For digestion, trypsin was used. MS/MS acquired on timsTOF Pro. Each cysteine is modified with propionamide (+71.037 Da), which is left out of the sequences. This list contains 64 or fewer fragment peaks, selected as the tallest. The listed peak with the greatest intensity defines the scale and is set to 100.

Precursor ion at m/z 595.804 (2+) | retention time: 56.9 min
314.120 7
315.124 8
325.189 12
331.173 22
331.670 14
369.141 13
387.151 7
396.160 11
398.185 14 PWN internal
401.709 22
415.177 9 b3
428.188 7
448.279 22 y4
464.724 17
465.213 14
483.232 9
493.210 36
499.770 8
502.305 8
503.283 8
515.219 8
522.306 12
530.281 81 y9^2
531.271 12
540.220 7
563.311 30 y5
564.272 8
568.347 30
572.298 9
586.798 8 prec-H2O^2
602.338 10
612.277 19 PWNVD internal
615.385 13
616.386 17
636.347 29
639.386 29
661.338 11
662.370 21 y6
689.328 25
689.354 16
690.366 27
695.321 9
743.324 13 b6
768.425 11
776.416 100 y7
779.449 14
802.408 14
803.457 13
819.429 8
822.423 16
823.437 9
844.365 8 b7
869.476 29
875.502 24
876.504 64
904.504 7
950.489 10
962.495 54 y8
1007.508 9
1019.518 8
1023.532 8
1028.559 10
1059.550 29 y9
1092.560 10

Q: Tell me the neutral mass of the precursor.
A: 1189.593 Da, the result of (m/z minus 1.00728) times 2.

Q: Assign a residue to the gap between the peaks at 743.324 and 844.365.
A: The peaks are 101.041 apart, matching threonine (T) with residue mass 101.048.

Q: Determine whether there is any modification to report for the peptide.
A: No reportable modification.

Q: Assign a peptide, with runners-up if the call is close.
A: MPWNVDTLSK
Chance of being right: 99%

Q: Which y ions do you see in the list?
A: y4, y5, y6, y7, y8 and y9.

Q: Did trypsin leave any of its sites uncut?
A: Missed cleavages: none.

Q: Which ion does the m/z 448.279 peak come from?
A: It is y4 at m/z 448.279: the last 4 residues (TLSK), charge 1+.